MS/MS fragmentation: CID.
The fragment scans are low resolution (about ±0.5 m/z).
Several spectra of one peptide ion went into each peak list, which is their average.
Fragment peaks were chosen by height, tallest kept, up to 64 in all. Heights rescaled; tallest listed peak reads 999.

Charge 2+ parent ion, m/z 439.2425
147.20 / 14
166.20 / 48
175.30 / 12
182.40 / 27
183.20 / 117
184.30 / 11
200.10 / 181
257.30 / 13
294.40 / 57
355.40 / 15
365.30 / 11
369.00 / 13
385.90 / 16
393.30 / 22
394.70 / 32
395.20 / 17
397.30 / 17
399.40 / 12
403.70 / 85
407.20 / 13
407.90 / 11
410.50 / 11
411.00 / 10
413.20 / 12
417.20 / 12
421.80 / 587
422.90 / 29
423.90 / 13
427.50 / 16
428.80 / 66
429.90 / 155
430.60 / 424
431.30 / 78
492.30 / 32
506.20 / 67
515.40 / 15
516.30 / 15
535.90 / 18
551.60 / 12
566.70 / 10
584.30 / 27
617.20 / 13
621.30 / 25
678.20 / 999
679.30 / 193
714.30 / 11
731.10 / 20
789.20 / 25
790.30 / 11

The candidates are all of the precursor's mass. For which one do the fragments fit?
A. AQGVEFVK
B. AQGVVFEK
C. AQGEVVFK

C. Matches among the b and y ions: 8 for A, 8 for B and 12 for C.

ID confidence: very strong
Matched peaks:
- b2-NH3+, 183.20
- b2+, 200.10
- y2+, 294.40
- y3+, 393.30
- y7-H2O++, 394.70
- y7++, 403.70
- precursor-H2O++, 430.60
- y4+, 492.30
- b6+, 584.30
- y5+, 621.30
- y6+, 678.20
- y6+ M+1, 679.30